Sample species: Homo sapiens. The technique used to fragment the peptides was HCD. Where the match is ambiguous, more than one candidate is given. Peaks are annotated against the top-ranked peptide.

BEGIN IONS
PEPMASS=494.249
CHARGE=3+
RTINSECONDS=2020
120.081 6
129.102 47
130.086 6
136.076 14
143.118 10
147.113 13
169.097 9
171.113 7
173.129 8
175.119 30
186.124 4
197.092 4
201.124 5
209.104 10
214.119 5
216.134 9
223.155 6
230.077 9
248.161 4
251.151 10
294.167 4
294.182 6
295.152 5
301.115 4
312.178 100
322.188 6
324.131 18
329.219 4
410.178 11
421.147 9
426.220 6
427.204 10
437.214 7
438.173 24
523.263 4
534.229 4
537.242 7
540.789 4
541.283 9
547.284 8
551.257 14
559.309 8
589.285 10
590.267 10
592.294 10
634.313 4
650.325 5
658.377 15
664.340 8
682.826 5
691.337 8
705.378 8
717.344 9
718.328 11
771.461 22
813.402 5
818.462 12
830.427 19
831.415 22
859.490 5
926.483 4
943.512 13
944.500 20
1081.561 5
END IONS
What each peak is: Y immonium = 136.08, y1 = 175.12, a2 = 186.12, b2-NH3 = 197.09, int AH = 209.10, b2 = 214.12, int HL-CO = 223.16, int ND = 230.08, int HL = 251.15, y2-H2O = 294.17, y2-NH3 = 295.15, int NDA = 301.12, y2 = 312.18, int AHL = 322.19, int DAH = 324.13, y3-NH3 = 410.18, y3 = 427.20, int DAHL = 437.21, int NDAH = 438.17, b5 = 537.24, y8++ = 541.28, y4 = 590.27, y10++ = 634.31, b6 = 650.33, y11-NH3++ = 682.83, y11++ = 691.34, y5 = 718.33, y6 = 831.42, y7 = 944.50, y8 = 1081.56
Matches:
1) VNDAHLLQYN[+0.9840]HR (prob. 99%)
Chemical formula: C64H97N21O20; Calculated monoisotopic mass: 1479.7219 Da; Cleavages seen: 10 of 11; Protein: Galectin-3 (LGALS3, P17931); Residues: 213-224; Species: Homo sapiens; Measured neutral mass: 1479.725 Da; Residues whose order the peaks leave open: D3-A4